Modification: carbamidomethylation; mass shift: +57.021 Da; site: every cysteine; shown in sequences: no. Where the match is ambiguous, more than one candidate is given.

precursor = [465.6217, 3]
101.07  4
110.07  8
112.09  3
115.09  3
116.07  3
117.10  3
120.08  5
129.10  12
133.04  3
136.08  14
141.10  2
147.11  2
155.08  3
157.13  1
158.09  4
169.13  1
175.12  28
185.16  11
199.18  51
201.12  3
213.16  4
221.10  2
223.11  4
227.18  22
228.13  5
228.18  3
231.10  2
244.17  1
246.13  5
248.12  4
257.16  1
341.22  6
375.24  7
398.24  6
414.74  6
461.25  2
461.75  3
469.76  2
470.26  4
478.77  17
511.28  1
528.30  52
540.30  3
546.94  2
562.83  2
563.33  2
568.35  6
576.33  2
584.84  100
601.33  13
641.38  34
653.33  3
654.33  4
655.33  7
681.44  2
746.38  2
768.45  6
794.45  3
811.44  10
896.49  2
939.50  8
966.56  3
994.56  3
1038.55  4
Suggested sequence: LLIVQARPETVR, probability 0.99
Modified residues: none; Elemental formula: C62H111N19O17; Explained intensity: 73%; Bond coverage: 8 of 11; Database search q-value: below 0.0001; Neutral mass: 1393.843 Da; Order taken from the database: A6-R7, P8-E9, T10-V11
Annotated peaks: [(101.07, "imm(Q)"), (112.09, "imm(R-17)"), (158.09, "y1-17"), (175.12, "y1"), (185.16, "int. IV-28"), (199.18, "a2"), (201.12, "int. TV"), (213.16, "int. IV"), (227.18, "b2"), (228.13, "int. VQ"), (231.10, "int. ET"), (257.16, "y2-17"), (341.22, "int. IVQ"), (375.24, "y3"), (414.74, "y7(2+)"), (469.76, "y8-18(2+)"), (470.26, "y8-17(2+)"), (478.77, "y8(2+)"), (528.30, "y9(2+)"), (576.33, "y10-17(2+)"), (584.84, "y10(2+)"), (601.33, "y5"), (641.38, "y11(2+)"), (811.44, "y7-17"), (939.50, "y8-17")]

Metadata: Digestion enzyme: trypsin. MS/MS on Q Exactive HF, fragmentation by HCD.